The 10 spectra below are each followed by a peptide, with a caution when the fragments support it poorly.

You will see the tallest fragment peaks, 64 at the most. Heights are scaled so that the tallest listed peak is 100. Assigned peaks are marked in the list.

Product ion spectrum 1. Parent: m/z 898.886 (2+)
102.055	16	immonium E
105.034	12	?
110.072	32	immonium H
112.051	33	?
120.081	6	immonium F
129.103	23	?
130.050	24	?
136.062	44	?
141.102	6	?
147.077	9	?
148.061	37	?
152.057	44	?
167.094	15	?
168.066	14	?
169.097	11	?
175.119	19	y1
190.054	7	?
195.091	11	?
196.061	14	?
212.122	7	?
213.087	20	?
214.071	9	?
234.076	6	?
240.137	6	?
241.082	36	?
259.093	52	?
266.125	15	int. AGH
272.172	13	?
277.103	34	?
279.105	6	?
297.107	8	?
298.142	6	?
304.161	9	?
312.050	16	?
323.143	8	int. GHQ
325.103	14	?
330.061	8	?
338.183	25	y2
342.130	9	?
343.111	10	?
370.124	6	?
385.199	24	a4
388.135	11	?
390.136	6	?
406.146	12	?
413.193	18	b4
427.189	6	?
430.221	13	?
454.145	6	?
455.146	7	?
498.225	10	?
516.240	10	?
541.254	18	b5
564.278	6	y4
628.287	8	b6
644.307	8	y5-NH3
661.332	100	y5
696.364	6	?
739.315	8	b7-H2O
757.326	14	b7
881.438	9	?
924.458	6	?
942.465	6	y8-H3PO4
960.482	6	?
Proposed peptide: FAGHQSEPTT[+79.9663]PPEYR
Match probability: 0.40
Could also be: FAGHQS[+79.9663]EPTTPPEYR, 0.40; FAGHQSEPT[+79.9663]TPPEYR, 0.20
These differ only in where the modification sits.

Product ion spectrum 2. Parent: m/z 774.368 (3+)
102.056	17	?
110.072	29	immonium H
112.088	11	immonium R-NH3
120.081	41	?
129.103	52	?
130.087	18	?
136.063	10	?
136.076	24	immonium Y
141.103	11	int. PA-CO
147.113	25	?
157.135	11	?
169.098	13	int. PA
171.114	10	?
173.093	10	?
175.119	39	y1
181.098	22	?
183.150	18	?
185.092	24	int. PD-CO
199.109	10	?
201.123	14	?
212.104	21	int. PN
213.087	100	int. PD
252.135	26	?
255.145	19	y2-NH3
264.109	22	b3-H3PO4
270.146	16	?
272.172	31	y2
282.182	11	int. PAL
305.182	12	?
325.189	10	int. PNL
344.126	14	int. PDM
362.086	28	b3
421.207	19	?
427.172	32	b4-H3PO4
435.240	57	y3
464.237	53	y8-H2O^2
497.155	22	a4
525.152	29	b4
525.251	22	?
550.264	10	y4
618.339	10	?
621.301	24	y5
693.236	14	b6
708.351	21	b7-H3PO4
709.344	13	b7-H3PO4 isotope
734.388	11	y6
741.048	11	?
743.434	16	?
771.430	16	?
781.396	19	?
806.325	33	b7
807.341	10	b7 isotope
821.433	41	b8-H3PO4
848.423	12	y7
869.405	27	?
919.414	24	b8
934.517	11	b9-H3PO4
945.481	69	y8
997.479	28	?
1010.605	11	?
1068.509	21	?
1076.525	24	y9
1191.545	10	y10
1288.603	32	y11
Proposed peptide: S[+79.9663]GHYPALLIPDMPNLADYPR picked at isotope +1
Match probability: 0.99
Could also be: nothing close
Mods: phosphorylation on S1

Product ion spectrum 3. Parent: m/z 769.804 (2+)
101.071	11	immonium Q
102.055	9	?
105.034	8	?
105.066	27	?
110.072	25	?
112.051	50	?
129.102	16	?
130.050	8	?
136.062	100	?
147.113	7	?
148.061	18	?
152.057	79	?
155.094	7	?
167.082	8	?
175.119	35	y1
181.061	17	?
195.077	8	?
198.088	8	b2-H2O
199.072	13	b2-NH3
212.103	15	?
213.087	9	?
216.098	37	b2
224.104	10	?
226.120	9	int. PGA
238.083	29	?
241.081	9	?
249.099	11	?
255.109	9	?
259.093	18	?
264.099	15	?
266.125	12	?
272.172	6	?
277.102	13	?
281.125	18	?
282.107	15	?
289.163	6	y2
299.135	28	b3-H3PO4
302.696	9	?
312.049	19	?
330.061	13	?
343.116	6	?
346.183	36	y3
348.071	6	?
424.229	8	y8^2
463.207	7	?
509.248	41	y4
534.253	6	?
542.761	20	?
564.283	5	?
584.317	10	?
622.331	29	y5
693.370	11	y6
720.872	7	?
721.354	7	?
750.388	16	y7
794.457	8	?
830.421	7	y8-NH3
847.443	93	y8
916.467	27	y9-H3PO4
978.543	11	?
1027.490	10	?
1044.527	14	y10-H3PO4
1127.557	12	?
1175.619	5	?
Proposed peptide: SQT[+79.9663]QS[+79.9663]PGALYGNR
Match probability: 0.98
Could also be: nothing close
Mods: phosphorylation on T3 and phosphorylation on S5

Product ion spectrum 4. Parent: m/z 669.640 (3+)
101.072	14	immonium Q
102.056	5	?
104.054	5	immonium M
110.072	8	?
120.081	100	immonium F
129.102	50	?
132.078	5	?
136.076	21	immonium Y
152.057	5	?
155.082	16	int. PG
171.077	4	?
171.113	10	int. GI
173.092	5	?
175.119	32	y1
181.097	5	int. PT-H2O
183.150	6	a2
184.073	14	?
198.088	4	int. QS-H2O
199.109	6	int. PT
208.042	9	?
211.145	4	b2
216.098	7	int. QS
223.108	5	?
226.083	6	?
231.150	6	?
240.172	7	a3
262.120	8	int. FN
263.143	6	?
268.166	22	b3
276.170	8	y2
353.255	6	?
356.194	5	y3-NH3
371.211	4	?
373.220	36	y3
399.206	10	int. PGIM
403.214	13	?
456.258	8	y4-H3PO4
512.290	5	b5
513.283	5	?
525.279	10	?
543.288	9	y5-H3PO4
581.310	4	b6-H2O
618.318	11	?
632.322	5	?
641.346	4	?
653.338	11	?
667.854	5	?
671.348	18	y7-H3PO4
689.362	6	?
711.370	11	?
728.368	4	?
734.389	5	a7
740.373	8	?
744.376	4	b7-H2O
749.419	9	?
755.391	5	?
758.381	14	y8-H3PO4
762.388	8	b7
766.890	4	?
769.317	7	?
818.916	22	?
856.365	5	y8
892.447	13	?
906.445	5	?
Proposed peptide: LPGIMSYFNQSGAST[+79.9663]PTR
Match probability: 0.75
Could also be: LPGIMSYFNQSGAS[+79.9663]TPTR, 0.20
These differ only in where the modification sits.

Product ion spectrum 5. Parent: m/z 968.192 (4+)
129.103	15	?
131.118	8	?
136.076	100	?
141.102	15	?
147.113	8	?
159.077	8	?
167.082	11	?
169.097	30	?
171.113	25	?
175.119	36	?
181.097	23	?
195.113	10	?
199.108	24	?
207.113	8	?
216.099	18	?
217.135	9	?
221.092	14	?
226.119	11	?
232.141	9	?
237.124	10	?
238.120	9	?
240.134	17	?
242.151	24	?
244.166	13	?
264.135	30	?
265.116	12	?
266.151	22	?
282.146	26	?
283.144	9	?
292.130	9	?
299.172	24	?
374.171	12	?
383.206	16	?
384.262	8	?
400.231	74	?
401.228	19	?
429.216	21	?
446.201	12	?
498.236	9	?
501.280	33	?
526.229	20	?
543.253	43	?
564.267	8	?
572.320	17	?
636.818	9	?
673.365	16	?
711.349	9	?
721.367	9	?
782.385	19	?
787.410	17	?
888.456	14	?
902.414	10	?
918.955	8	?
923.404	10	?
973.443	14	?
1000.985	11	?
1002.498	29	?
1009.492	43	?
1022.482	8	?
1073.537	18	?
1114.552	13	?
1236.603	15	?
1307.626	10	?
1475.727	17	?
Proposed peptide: no reliable match

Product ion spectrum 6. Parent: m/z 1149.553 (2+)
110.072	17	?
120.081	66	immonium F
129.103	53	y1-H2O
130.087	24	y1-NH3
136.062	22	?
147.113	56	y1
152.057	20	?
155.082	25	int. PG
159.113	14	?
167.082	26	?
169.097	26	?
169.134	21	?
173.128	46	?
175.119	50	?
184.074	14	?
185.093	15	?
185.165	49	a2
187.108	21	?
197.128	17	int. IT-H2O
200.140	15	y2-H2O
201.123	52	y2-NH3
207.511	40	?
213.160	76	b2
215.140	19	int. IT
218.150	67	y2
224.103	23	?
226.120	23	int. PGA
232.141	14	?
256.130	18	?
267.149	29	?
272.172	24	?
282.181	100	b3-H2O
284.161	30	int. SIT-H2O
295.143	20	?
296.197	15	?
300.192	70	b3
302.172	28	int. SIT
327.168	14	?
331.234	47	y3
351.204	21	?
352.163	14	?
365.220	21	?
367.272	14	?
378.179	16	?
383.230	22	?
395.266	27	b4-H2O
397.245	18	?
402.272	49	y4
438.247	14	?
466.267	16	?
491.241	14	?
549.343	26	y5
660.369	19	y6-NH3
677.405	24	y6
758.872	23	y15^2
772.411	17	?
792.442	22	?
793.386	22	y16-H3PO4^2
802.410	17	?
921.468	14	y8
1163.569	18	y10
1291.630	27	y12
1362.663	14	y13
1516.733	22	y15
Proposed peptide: VLSITTS[+79.9663]PGAGANQEDQFALAK
Match probability: 0.90
Could also be: VLSIT[+79.9663]TSPGAGANQEDQFALAK, 0.05
These differ only in where the modification sits.
Mods: phosphorylation on S7

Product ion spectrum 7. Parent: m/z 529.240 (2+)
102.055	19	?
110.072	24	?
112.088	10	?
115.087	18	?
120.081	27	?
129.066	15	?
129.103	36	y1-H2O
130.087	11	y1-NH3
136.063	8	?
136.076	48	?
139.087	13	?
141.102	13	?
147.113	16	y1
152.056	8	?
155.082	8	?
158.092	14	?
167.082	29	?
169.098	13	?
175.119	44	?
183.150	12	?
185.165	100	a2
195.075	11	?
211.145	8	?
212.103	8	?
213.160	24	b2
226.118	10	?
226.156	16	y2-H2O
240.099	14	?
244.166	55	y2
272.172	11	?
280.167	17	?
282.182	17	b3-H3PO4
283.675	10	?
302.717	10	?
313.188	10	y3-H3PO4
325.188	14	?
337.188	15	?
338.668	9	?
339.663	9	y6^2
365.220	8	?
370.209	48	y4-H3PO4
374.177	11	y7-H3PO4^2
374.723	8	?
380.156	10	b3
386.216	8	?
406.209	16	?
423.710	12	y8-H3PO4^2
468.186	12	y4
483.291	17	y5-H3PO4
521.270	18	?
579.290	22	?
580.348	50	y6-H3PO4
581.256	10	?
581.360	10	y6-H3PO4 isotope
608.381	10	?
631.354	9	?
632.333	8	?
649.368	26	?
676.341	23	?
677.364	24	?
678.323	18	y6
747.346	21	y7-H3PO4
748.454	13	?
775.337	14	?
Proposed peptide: LVS[+79.9663]PLGS[+79.9663]PK
Match probability: 0.99
Could also be: nothing close
Mods: phosphorylation on S3 and phosphorylation on S7

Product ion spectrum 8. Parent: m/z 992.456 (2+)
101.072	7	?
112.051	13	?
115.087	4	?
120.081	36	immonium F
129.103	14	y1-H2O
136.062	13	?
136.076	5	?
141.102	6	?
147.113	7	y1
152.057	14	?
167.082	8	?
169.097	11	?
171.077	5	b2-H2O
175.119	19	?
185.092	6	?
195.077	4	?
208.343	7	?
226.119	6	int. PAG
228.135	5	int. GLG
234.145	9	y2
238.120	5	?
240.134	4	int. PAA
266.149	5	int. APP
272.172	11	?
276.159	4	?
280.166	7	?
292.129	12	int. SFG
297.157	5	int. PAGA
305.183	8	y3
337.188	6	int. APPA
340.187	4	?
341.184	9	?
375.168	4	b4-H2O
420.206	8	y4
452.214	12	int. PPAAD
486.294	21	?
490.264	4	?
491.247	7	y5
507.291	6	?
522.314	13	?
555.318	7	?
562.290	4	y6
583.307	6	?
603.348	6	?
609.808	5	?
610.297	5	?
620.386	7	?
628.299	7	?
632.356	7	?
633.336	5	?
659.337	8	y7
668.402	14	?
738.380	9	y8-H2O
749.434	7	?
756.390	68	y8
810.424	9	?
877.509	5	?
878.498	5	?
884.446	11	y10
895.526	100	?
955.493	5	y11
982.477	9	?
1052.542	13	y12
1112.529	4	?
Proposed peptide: TSFGLGSTT[+79.9663]PAGAPPAADASK
Match probability: 0.35
Could also be: TS[+79.9663]FGLGSTTPAGAPPAADASK, 0.25; T[+79.9663]SFGLGSTTPAGAPPAADASK, 0.15; TSFGLGST[+79.9663]TPAGAPPAADASK, 0.10
These differ only in where the modification sits.

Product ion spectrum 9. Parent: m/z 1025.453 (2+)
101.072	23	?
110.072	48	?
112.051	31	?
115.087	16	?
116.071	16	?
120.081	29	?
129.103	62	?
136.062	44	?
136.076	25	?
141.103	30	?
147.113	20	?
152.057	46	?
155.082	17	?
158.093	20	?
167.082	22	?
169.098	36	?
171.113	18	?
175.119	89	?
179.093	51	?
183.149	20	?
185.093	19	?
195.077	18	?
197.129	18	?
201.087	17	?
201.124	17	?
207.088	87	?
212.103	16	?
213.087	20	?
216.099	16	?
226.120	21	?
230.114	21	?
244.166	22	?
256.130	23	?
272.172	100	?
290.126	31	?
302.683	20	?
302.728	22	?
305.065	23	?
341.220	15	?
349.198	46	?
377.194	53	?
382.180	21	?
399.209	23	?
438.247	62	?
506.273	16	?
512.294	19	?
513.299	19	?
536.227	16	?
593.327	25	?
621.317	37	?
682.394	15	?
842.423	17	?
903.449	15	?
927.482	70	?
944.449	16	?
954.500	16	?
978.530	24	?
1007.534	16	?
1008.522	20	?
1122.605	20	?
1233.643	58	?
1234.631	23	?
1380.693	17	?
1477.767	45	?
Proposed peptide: no reliable match

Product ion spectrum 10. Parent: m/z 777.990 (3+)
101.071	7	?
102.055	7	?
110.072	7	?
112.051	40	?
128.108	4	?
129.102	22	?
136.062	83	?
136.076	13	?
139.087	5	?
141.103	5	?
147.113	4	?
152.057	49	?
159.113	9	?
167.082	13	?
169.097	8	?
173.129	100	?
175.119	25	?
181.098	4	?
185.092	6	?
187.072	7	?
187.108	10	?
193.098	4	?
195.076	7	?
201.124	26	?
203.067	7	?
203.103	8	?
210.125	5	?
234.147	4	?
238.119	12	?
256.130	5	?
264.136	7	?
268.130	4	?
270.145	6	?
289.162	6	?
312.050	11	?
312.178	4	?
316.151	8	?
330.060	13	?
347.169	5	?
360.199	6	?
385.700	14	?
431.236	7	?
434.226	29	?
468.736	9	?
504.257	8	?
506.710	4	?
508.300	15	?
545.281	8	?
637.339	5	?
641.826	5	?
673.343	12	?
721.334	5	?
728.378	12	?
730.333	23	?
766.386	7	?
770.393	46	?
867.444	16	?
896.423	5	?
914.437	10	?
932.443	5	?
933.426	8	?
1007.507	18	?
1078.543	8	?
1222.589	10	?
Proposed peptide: no confident match

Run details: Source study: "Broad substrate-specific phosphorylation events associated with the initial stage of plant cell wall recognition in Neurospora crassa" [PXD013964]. The sample is from Neurospora crassa. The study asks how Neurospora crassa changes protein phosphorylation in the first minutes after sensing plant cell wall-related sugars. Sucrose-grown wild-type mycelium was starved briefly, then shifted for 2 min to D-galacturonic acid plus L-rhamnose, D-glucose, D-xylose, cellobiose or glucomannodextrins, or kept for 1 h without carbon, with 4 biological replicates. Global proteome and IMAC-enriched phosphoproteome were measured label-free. MS/MS acquired on Q Exactive.